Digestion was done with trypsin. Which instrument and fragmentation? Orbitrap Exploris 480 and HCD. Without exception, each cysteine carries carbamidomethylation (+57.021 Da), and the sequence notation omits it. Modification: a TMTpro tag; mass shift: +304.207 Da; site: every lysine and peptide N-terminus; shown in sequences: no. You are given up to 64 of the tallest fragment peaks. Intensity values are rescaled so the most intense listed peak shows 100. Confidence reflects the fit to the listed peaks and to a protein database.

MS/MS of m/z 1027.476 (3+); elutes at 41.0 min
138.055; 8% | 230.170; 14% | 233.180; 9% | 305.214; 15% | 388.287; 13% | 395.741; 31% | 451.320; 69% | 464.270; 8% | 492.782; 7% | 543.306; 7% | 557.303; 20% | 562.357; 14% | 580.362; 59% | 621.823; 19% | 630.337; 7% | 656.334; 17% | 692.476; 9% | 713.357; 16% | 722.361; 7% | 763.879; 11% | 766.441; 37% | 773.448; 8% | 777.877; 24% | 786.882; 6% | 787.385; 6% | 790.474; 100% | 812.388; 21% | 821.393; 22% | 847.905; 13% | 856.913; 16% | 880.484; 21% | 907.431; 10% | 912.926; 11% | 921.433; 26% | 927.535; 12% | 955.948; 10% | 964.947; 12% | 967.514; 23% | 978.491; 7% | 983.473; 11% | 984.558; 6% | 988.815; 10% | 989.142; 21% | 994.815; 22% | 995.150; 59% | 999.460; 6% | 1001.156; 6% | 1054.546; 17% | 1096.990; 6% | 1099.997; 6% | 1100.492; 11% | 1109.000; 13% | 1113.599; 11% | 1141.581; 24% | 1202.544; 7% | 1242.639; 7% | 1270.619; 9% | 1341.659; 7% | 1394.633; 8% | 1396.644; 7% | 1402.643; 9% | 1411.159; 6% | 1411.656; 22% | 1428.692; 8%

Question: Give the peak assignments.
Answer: 305.214 = tag ion, 395.741 = b4(2+), 451.320 = y1, 464.270 = b5(2+), 492.782 = b6(2+), 557.303 = b7(2+), 562.357 = b2, 580.362 = y2, 621.823 = b8(2+), 656.334 = b9-98(2+), 713.357 = b10-98(2+), 766.441 = y3, 773.448 = b4-17, 777.877 = b11-98(2+), 790.474 = b4, 821.393 = b12-98(2+), 856.913 = b13-98(2+), 880.484 = y4, 921.433 = b14-98(2+), 927.535 = b5, 964.947 = b15-98(2+), 967.514 = y5, 984.558 = b6, 994.815 = prec-98(3+), 995.150 = prec-98(3+) 13C, 1054.546 = y6, 1096.990 = y17-98(2+), 1109.000 = b18-98(2+), 1113.599 = b7, 1141.581 = y7, 1242.639 = b8, 1270.619 = y8, 1341.659 = y9, 1411.656 = y10-17, 1428.692 = y10

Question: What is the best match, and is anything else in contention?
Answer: TRLDHGEES(ph)NESAESSSNWEK
Conf.: 95%
Could also be: none close

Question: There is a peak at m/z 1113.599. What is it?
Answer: The peak at m/z 1113.599 is b7: the first 7 residues (TRLDHGE), charge 1+.

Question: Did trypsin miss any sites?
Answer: n = 1; after R2.

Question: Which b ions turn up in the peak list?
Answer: b2, b4, b5, b6, b7 and b8.